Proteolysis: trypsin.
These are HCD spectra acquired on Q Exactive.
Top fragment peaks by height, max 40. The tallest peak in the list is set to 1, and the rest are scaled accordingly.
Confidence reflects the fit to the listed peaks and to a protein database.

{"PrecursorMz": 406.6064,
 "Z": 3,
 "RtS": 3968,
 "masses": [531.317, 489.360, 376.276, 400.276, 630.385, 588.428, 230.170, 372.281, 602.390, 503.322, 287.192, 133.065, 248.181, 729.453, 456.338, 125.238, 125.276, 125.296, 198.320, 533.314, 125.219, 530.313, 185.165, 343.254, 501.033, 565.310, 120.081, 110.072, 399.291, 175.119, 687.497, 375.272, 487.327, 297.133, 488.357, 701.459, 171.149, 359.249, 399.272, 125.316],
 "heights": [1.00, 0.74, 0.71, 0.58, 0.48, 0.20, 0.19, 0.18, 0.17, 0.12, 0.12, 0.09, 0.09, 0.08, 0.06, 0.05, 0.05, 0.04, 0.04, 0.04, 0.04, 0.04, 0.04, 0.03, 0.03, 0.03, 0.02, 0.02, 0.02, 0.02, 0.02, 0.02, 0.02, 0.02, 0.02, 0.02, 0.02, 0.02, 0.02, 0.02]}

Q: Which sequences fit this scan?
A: [TMT6plex]-GIMVVLK[TMT6plex]
Match confidence: 99%

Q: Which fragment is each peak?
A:
- 230.170: tag ion
- 287.192: b_1
- 359.249: y_1-NH3
- 372.281: a_2
- 376.276: y_1
- 400.276: b_2
- 489.360: y_2
- 503.322: a_3
- 531.317: b_3
- 588.428: y_3
- 602.390: a_4
- 630.385: b_4
- 687.497: y_4
- 701.459: a_5
- 729.453: b_5

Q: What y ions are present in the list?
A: y1, y2, y3 and y4.

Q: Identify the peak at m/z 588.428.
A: The signal at m/z 588.428 corresponds to y_3, namely the last 3 residues (VLK), charge 1+.